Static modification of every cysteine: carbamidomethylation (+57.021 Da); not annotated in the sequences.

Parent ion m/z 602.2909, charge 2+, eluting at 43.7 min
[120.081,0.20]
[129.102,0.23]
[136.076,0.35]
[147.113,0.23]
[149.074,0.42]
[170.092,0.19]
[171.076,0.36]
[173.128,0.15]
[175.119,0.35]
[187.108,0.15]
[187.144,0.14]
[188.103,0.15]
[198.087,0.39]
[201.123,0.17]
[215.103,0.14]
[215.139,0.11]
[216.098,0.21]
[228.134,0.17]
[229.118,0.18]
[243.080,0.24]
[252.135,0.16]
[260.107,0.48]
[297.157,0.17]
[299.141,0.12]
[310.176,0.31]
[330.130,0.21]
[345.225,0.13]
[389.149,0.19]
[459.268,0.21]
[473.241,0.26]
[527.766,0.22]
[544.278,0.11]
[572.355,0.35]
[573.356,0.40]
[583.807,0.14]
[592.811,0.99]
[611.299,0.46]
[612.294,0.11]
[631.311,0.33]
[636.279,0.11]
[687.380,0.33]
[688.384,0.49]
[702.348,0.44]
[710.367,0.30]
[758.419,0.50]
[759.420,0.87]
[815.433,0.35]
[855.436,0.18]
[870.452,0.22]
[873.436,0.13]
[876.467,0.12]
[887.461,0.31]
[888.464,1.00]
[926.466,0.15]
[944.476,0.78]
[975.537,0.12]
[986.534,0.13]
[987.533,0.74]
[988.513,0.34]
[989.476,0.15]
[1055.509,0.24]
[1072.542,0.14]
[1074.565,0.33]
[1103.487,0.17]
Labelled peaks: {"y1+ +K": 147.113, "y2+ +Y": 310.176, "y3+ +Y": 473.241, "y4+ +A": 544.278, "y5+ +S": 631.311, "y6+ +A": 702.348, "y7+ +L": 815.433, "y8+ +E": 944.476, "y9+ +Q": 1072.542, "b2+ +MQ": 260.107, "b3+ +E": 389.149, "y1-H2O+": 129.102, "y8-H2O+": 926.466, "y9-NH3+": 1055.509, "y9-H2O++": 527.766, "b2-NH3+": 243.080, "imm. Y": 136.076}
Interpretation: MQELASAYYK (very high, 99%)
Modified residues: none
Explained intensity: 27%
Bond coverage: 9 of 9
Precursor neutral mass: 1202.567 Da

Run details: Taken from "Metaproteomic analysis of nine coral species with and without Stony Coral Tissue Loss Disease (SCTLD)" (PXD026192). Experimental condition: organism: Colpophyllia natans; material: coral nubbin (tissue with skeleton). Proteins were cut into peptides with trypsin. Instrument of acquisition: Orbitrap Fusion Lumos.